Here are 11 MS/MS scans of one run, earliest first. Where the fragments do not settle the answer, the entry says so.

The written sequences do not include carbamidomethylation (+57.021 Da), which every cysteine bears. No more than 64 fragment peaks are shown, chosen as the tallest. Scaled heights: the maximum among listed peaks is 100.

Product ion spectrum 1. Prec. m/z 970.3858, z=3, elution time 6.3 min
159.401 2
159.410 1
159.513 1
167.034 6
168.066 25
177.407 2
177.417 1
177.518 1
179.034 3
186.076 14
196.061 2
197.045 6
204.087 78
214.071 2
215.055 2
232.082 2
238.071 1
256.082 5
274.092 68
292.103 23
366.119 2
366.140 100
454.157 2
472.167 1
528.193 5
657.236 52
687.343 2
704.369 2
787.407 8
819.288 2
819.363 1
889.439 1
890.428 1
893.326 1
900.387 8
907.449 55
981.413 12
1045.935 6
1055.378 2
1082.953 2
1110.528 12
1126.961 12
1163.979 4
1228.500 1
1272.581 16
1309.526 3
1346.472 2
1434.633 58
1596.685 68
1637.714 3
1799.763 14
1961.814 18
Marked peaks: -
Match: none found

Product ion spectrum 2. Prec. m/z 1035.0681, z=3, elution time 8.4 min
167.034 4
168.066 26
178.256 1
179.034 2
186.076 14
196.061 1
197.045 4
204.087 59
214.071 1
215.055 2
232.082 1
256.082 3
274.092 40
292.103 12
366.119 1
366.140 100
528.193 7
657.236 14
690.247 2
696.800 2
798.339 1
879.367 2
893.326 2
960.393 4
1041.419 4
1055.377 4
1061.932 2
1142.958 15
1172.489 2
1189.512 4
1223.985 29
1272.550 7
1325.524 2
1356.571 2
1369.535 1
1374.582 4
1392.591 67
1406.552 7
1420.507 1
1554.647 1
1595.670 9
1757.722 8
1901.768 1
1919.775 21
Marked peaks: -
Match: no peptide assigned

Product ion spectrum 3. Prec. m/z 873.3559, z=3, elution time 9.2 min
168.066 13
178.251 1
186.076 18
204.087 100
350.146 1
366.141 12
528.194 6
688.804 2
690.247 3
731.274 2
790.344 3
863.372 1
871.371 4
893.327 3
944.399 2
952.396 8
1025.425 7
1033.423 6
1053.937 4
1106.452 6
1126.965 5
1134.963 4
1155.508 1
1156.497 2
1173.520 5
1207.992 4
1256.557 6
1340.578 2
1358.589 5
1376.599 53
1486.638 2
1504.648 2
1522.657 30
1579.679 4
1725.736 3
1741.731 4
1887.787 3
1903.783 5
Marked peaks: -
Match: unidentified

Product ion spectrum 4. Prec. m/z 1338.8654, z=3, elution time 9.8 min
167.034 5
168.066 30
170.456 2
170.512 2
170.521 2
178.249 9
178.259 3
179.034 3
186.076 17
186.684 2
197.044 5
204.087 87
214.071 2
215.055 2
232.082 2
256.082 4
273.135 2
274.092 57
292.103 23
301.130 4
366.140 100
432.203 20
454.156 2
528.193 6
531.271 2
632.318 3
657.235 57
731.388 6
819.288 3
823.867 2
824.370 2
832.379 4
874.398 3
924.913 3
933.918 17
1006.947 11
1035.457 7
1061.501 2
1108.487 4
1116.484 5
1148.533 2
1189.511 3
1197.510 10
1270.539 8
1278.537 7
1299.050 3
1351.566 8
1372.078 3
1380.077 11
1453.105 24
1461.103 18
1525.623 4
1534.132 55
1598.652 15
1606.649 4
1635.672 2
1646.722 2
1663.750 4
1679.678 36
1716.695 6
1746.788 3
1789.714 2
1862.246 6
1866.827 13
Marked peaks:
HexNAc-2H2O oxonium 168.066
HexNAc-H2O oxonium 186.076
HexNAc oxonium 204.087
a2 273.135
NeuAc-H2O oxonium 274.092
NeuAc oxonium 292.103
b2 301.130
HexHexNAc oxonium 366.140
y3 432.203
Hex2HexNAc oxonium 528.193
y4 531.271
y5 632.318
HexHexNAcNeuAc oxonium 657.235
y6 731.388
Y0^2 832.379
Y1^2 933.918
Y1+Fuc^2 1006.947
Y2^2 1035.457
y9 1061.501
Y2+Fuc^2 1108.487
Y3^2 1116.484
y10 1148.533
Y4^2 1197.510
Y5^2 1278.537
Y0 1663.750
Y1 1866.827
Match: HYTN(+2350.83)SSQDVTVPCR
Certainty: 90%

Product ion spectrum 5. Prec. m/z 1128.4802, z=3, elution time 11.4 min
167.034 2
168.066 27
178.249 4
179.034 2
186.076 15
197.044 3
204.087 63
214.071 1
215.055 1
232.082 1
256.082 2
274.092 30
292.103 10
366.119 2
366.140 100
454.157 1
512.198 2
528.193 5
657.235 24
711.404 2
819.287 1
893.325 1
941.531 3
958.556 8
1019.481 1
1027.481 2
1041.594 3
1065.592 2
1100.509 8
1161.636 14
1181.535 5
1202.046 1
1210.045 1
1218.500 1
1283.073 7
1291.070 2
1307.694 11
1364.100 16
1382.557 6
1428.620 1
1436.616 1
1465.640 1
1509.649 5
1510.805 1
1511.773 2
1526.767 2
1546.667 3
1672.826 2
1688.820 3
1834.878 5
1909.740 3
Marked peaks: -
Match: no reliable match

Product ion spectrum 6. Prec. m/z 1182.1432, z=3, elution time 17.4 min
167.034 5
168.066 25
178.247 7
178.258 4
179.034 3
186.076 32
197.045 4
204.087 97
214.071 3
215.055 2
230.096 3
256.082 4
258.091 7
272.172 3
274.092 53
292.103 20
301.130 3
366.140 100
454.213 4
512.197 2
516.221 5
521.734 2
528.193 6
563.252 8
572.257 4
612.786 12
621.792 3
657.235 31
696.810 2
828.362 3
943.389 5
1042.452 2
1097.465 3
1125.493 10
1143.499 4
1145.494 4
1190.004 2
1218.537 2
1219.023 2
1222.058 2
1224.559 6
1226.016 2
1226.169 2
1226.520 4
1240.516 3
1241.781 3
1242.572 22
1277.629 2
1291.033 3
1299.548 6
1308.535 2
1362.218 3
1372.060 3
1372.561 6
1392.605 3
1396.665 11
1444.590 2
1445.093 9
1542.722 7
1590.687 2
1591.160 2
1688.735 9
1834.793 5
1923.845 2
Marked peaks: -
Match: not identified

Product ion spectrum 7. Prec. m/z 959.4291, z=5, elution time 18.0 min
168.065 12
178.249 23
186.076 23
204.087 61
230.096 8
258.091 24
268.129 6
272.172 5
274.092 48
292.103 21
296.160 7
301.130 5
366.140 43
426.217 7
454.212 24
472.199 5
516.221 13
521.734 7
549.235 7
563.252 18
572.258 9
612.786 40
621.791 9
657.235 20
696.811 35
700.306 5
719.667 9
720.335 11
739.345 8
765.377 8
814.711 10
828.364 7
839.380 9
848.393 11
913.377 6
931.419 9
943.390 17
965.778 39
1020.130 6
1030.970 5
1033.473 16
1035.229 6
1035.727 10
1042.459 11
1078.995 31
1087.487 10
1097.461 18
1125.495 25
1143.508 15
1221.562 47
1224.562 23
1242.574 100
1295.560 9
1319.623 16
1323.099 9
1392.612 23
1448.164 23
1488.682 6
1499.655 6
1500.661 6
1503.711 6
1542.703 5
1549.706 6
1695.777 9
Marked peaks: -
Match: no confident match

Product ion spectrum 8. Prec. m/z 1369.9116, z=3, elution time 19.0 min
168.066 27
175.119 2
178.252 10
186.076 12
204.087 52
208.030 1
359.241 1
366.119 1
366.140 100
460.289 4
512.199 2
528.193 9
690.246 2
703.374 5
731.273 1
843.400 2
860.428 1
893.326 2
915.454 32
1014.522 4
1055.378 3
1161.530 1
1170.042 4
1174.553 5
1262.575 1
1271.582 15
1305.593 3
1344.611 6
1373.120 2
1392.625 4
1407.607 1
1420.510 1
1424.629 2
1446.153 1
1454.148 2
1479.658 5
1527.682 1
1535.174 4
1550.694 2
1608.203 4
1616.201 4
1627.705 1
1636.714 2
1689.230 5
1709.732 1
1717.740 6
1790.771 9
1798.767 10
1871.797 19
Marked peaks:
HexNAc-2H2O oxonium 168.066
y1 175.119
HexNAc-H2O oxonium 186.076
HexNAc oxonium 204.087
y3 359.241
HexHexNAc oxonium 366.140
y4 460.289
HexHexNAcFuc oxonium 512.199
Hex2HexNAc oxonium 528.193
y6 703.374
b8-NH3 843.400
b8 860.428
y8 915.454
y9 1014.522
Y0^2 1170.042
y10 1174.553
Y1^2 1271.582
y11 1305.593
Y1+Fuc^2 1344.611
Y2^2 1373.120
y12 1392.625
b13-NH3 1407.607
b13 1424.629
Y2+Fuc^2 1446.153
Y3^2 1454.148
y13 1479.658
Y4^2 1535.174
y14 1550.694
Y5^2 1616.201
b15 1636.714
Match: GLTFQQN(+1768.64)ASSMCVPDQDTAIR
Certainty: 90%

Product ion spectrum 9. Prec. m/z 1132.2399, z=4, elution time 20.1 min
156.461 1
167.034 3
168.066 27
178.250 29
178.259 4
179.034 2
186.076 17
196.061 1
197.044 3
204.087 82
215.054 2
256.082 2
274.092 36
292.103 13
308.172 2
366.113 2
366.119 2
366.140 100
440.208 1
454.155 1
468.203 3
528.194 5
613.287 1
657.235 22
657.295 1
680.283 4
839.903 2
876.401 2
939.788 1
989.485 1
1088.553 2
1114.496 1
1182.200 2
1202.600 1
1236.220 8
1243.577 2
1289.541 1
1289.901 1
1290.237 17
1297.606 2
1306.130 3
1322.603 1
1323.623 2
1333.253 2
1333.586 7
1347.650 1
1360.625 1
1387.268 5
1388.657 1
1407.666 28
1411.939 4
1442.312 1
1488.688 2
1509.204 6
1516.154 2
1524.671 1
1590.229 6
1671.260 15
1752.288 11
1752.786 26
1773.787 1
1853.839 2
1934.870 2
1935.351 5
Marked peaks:
HexNAc-2H2O oxonium 168.066
HexNAc-H2O oxonium 186.076
HexNAc oxonium 204.087
NeuAc-H2O oxonium 274.092
NeuAc oxonium 292.103
b3 308.172
HexHexNAc oxonium 366.140
a4 440.208
b4 468.203
Hex2HexNAc oxonium 528.194
HexHexNAcNeuAc oxonium 657.235
b6 680.283
b8 876.401
b9 989.485
b10 1088.553
Y4^3 1114.496
b11 1202.600
Y0^2 1306.130
b13 1388.657
Y1^2 1407.666
Y2^2 1509.204
Y3^2 1590.229
Y4^2 1671.260
Y5^2 1752.288
Y5^2 M+1 1752.786
b18 1853.839
Match: LGHCPDPVLVNGEFSSSGPVN(+1913.68)VSDK isolated at M+1
Certainty: 90%

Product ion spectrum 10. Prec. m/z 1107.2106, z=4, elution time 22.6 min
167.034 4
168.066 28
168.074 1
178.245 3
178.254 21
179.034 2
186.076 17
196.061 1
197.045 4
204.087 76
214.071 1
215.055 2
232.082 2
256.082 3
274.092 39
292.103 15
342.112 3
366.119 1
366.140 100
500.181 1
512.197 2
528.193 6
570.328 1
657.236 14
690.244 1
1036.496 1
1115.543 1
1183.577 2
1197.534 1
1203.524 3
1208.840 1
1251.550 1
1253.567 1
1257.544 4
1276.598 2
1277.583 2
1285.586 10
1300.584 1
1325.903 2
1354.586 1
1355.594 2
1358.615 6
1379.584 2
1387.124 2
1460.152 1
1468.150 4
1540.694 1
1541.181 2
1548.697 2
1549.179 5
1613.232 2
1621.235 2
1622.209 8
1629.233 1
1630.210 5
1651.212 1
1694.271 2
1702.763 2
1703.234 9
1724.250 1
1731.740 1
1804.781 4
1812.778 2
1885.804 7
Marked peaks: -
Match: not identified

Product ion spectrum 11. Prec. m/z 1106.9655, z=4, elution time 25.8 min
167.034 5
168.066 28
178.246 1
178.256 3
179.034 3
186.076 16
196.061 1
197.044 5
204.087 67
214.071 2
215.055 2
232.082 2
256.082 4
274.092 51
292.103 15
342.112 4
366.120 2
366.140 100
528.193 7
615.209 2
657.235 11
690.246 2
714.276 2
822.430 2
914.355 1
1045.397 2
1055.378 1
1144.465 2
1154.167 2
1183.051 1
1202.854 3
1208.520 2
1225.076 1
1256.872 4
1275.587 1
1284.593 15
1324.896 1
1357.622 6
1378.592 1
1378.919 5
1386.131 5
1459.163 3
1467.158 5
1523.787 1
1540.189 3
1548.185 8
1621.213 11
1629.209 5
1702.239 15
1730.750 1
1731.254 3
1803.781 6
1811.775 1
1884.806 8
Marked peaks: -
Match: unassigned

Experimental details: The sample under study is from Homo sapiens. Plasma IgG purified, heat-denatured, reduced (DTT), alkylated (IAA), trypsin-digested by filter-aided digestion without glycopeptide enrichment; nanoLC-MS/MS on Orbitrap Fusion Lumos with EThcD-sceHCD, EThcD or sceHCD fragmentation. Sample conditions: material: blood plasma IgG; clinical group: healthy control. The digesting enzyme was trypsin. Fragmentation: HCD; instrument: Orbitrap Fusion Lumos.